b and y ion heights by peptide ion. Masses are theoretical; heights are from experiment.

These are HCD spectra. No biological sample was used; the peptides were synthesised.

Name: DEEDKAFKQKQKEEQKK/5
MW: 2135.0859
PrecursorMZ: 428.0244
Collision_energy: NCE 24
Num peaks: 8
147.1128 37 y1
202.1368 15 y3++
245.0768 100 b2
391.8911 17 y9+++
483.6122 51 y11+++
507.2912 86 y12+++
578.6162 28 b14+++
588.3318 25 y14+++

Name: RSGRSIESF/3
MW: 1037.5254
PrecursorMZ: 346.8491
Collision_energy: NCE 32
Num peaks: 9
166.0863 78 y1
229.1351 20 b4++
253.1183 11 y2
272.6512 39 b5++
301.1619 2 b3
329.1932 28 b6++
393.7145 100 b7++
437.2305 26 b8++
786.4217 6 b7

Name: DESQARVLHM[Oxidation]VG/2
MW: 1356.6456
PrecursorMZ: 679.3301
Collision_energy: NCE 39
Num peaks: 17
175.1077 2 y2
245.0768 26 b2
322.1431 15 y3
332.1089 5 b3
344.1565 6 b6++
393.6907 4 b7++
450.2327 3 b8++
459.2020 7 y4
518.7621 55 b9++
531.2045 2 b5
572.2861 5 y5
592.2798 12 b10++
687.3057 29 b6
786.3741 33 b7
898.4927 3 y8
899.4581 100 b8
1036.5171 20 b9